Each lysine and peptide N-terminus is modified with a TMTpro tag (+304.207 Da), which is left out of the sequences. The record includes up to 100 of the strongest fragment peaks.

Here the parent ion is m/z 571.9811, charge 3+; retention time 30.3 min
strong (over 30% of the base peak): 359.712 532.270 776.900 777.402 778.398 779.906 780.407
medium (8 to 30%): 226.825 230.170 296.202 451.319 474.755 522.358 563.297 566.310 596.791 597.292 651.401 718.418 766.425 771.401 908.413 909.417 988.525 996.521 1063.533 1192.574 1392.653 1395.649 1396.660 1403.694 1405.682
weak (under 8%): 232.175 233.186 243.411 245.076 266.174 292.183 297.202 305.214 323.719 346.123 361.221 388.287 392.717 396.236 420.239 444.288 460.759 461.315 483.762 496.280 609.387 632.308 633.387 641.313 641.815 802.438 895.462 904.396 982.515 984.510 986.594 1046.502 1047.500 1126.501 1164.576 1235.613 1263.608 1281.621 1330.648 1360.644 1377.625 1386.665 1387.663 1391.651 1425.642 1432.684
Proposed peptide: RAADTEDEAK, 99%
Calculated monoisotopic mass: 1712.9190 Da | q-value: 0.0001 | Neutral mass: 1712.921 Da | Order not shown by the fragments: A2-D4
Peak labels: 305.214 cleaved tag; 346.123 DTE internal; 359.712 b4++; 451.319 y1; 461.315 b1; 474.755 b6++; 522.358 y2; 532.270 b7++; 566.310 precursor-NH3+++; 596.791 b8++; 597.292 b8++ isotope; 632.308 b9++; 633.387 y3-H2O; 651.401 y3; 718.418 b4; 766.425 y4; 802.438 b5-NH3; 895.462 y5; 996.521 y6; 1046.502 b7-NH3; 1047.500 b7-NH3 isotope; 1063.533 b7; 1164.576 y8-H2O; 1192.574 b8; 1235.613 y9-H2O; 1263.608 b9

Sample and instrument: The protease here was trypsin. The mass spectrometer was Orbitrap Fusion Lumos.